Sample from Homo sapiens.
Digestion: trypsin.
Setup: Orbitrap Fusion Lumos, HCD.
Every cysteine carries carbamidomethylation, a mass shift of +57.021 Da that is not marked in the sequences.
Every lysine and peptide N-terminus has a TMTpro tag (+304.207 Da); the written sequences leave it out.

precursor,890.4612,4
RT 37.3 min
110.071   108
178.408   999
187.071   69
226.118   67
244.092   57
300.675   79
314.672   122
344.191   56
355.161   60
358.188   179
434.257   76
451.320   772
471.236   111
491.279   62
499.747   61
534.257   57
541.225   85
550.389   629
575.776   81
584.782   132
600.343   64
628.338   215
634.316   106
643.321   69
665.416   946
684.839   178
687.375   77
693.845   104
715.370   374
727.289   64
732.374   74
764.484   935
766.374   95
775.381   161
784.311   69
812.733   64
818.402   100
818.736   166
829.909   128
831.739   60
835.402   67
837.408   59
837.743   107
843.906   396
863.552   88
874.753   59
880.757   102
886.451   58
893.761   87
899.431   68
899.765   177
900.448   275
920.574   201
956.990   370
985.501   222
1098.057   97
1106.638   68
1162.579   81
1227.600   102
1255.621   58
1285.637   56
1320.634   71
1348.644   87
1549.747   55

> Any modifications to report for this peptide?
No reportable modification.

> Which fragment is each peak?
  110.071 H immonium
  187.071 int EG
  226.118 int PQ
  244.092 int GEG
  314.672 b3^2+
  355.161 int PQE
  358.188 b4^2+
  434.257 b1
  451.320 y1
  471.236 b6^2+
  491.279 b2
  499.747 b7^2+
  534.257 b8-18^2+
  541.225 int PQEEG
  550.389 y2
  584.782 b9-18^2+
  600.343 a3
  628.338 b3
  634.316 b10-18^2+
  643.321 b10^2+
  665.416 y3
  684.839 b11-18^2+
  687.375 a4
  693.845 b11^2+
  715.370 b4
  732.374 b18^3+
  764.484 y4
  766.374 b12-18^2+
  775.381 b12^2+
  818.402 b20^3+
  818.736 b20^3+ iso1
  837.408 b21^3+
  837.743 b21^3+ iso1
  843.906 b13^2+
  863.552 y5
  899.431 b23^3+
  899.765 b23^3+ iso1
  900.448 b14^2+
  920.574 y6
  956.990 b15^2+
  985.501 b16^2+
  1098.057 b18^2+
  1106.638 y8
  1162.579 b19^2+
  1255.621 b21^2+
  1285.637 b10
  1348.644 b23^2+
  1549.747 b12

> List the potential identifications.
EGHSPEGSTVTYHLLGPQEEGEGVVDVK, probability 0.99

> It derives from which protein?
Peroxisomal membrane protein PEX14 (PEX14, O75381), residues 279 to 306.